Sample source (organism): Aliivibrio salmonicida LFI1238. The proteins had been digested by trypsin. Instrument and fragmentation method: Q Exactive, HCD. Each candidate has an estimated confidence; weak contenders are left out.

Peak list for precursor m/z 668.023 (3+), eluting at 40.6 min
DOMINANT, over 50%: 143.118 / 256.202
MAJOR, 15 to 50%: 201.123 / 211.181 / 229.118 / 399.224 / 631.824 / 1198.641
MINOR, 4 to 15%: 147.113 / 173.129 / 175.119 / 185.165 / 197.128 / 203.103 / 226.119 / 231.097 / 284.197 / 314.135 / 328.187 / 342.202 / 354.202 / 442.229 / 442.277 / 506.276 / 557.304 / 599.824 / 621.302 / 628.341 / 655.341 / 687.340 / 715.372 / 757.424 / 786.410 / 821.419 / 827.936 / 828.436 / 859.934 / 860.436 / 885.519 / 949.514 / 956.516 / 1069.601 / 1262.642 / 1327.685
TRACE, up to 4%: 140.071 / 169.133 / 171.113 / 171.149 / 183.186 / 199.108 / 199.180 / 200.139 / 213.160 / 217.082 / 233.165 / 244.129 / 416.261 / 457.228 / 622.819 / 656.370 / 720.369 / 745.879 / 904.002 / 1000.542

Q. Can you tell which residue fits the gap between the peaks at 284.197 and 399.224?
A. Taking the difference yields 115.027, in agreement with aspartate (D), residue mass 115.027.

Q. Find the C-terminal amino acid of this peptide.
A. Arginine, R.

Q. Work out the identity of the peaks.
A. 143.118 is a1 | 171.113 is b1 | 173.129 is internal TV-28 | 175.119 is y1 | 185.165 is internal IV-28 | 199.108 is internal PT | 201.123 is internal TV | 213.160 is internal IV | 217.082 is internal TD | 229.118 is internal ID | 244.129 is internal DK | 256.202 is a2 | 284.197 is b2 | 314.135 is internal PTD | 328.187 is internal DIV | 342.202 is internal IDI | 399.224 is b3 | 442.229 is internal PTDK | 442.277 is y4-64 | 457.228 is internal DIVE | 506.276 is y4 | 557.304 is y5-64 | 599.824 is y11-64(2+) | 621.302 is y5 | 622.819 is y11-18(2+) | 631.824 is y11(2+) | 656.370 is y6-64 | 687.340 is y12-18(2+) | 720.369 is y6 | 745.879 is y13(2+) | 757.424 is y7-64 | 821.419 is y7 | 827.936 is y15-64(2+) | 828.436 is y15-64(2+)+i | 859.934 is y15(2+) | 860.436 is y15(2+)+i | 885.519 is y8-64 | 949.514 is y8 | 1000.542 is y9-64 | 1198.641 is y11-64 | 1262.642 is y11 | 1327.685 is y12-64

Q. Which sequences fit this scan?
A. [+57.0215]-LIDIVEPTDKTVDALM[+15.9949]R, strong, 85% or another sequence or form, very weak, 15%